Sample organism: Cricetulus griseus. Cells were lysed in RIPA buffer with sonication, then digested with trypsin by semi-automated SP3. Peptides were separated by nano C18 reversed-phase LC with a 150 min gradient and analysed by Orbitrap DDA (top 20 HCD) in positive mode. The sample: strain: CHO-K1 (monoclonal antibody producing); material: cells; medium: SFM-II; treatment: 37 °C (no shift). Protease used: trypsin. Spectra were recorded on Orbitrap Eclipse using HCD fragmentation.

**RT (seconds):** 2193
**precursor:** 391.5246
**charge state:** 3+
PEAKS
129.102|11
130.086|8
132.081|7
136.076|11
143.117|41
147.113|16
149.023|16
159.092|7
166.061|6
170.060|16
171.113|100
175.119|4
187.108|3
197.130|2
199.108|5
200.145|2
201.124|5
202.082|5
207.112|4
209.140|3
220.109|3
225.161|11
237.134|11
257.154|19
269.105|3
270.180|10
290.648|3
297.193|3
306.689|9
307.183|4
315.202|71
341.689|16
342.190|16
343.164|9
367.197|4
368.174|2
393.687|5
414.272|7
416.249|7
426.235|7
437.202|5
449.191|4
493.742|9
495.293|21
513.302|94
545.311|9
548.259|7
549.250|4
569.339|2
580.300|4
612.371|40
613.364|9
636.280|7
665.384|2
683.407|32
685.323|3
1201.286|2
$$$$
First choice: WLSTHVC[Carbamidomethyl]NR
Probability: 0.90
Calculated monoisotopic mass: 1171.5557 Da; Precursor mass error: -3.1 ppm; Measured neutral mass: 1171.552 Da
Fragment ions: 493.74 y8++; 343.16 y5++; 548.26 y4; 159.09 immonium W; 437.20 y7++; 393.69 y6++; 175.12 y1; 449.19 y3; 685.32 y5
Another precursor seems to contribute: VAVPTPAK [z=2] - 147.11 y1; 171.11 b2; 270.18 b3; 315.20 y3; 416.25 y4; 513.30 y5; 612.37 y6; 683.41 y7